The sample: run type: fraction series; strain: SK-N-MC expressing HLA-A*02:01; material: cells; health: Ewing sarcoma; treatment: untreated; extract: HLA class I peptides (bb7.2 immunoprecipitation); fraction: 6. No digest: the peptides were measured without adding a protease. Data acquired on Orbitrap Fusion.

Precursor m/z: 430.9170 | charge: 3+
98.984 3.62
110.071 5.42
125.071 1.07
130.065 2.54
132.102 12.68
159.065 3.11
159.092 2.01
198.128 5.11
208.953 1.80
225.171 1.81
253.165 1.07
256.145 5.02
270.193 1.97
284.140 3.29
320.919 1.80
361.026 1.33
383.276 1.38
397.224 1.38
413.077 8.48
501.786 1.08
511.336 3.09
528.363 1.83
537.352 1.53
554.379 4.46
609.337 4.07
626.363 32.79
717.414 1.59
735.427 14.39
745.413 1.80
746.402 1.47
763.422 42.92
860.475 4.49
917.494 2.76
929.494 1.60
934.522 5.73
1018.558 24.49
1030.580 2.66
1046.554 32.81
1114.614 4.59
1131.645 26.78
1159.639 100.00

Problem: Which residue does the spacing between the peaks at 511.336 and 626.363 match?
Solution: The difference is 115.027, which corresponds to aspartate (D), residue mass 115.027.

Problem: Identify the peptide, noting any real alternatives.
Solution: RLLQDHPWLL
Certainty: confident

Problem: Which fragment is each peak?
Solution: {"110.071": "imm H", "132.102": "y1+", "159.092": "imm W", "253.165": "b2-NH3+", "256.145": "internal-PW-CO", "270.193": "b2+", "284.140": "internal-PW", "383.276": "b3+", "397.224": "internal-PWL", "511.336": "b4+", "609.337": "b5-NH3+", "626.363": "b5+", "735.427": "a6+", "745.413": "b6-H2O+", "746.402": "b6-NH3+", "763.422": "b6+", "860.475": "b7+", "1018.558": "a8+", "1046.554": "b8+", "1131.645": "a9+", "1159.639": "b9+"}

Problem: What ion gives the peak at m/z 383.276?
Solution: At m/z 383.276 the ion is b3+, which denotes the first 3 residues (RLL), charge 1+.